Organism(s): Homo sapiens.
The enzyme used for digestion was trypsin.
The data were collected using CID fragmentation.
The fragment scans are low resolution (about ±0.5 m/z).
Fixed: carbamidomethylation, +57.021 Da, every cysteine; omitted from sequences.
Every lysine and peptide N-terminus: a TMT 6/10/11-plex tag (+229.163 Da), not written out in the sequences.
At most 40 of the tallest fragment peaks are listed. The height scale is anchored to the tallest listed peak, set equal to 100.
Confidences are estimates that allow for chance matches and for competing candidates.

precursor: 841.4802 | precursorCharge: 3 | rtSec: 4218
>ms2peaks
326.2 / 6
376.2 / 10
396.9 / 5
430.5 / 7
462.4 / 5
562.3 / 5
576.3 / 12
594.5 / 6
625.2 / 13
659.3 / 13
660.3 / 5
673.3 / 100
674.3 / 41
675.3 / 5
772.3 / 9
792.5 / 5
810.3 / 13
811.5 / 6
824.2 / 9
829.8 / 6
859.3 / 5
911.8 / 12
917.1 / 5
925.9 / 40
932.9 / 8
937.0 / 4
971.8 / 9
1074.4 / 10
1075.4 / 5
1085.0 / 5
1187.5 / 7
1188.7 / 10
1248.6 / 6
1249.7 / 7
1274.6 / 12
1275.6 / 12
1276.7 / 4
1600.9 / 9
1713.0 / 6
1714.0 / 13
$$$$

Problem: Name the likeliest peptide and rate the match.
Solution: TVNDLSSQLSPLDLHPSLK
ID confidence: secure, 99%

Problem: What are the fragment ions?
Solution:
mz,ion
376.2,y1
462.4,y6²⁺
576.3,y3
594.5,b9²⁺
625.2,y9²⁺
659.3,b4
660.3,b4 iso1
673.3,y4
674.3,y4 iso1
772.3,b5
792.5,y5-H2O
810.3,y5
811.5,y5 iso1
859.3,b6
925.9,b15²⁺
932.9,y15²⁺
1074.4,b8
1075.4,b8 iso1
1187.5,b9
1248.6,y9
1274.6,b10
1275.6,b10 iso1
1713.0,b14

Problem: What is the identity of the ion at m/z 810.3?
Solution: You are looking at y5 at m/z 810.3, which corresponds to the last 5 residues (HPSLK), charge 1+.

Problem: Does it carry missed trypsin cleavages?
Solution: None.

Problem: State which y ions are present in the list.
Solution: y1, y3, y4, y5, y6, y9 and y15.